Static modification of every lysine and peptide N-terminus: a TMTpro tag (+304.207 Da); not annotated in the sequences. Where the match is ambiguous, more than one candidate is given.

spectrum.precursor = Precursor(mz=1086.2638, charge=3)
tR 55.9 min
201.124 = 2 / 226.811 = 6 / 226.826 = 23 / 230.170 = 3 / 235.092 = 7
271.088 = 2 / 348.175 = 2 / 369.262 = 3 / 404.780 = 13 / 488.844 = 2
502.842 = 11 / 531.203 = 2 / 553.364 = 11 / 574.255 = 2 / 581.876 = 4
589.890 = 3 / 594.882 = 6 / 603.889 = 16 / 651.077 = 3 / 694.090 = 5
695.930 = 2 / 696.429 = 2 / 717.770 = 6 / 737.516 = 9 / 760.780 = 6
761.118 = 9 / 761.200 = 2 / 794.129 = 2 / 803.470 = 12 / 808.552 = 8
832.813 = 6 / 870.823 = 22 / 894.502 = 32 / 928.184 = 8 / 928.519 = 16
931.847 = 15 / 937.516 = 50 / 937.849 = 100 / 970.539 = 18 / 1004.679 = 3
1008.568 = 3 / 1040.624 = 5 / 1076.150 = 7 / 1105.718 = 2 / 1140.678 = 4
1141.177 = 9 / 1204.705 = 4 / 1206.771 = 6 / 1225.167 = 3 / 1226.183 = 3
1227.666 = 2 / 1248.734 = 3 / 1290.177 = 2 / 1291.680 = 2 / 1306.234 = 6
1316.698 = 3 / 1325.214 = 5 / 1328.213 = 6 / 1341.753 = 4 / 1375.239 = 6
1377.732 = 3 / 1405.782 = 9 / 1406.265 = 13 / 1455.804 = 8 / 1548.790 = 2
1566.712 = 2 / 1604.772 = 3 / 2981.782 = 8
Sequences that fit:
#1 KAPVTTPSKQEAEQSDAEVISE | 0.99
PTMs: only the fixed ones; Calculated mass: 3255.7656 Da; Mass error: +1.2 ppm; Share of listed intensity explained: 24%; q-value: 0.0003; Protein: Lipoprotein (Bd3199, Q6MIF9); Location: 113-134; Order not fixed by the main ion series: P3-V4, P7-S8, K9-E11, S15-E18, S21-E22
Fragment assignments: {"603.889": "b6++", "404.780": "b2++", "502.842": "b4++", "553.364": "b5++", "737.516": "b1+", "1141.177": "b13++ isotope", "1405.782": "b18++", "808.552": "b2+", "235.092": "y2+", "1076.150": "b12++", "1206.771": "b6+", "594.882": "b6-H2O++", "1040.624": "b11++", "1140.678": "b13++", "1204.705": "b14++", "369.262": "b1++", "1004.679": "b4+", "696.429": "b8++ isotope", "1105.718": "b5+", "348.175": "y3+", "695.930": "b8++"}

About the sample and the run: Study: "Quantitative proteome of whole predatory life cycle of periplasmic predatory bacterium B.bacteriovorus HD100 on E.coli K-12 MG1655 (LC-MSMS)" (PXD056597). The specimen is from Bdellovibrio bacteriovorus HD100. Recorded for this sample: strain: HD100 and K-12 MG1655; material: cell pellet; genotype: wild type; medium: Ca/HEPES buffer. The peptides come from proteins digested with trypsin. Source instrument: Orbitrap Fusion Lumos.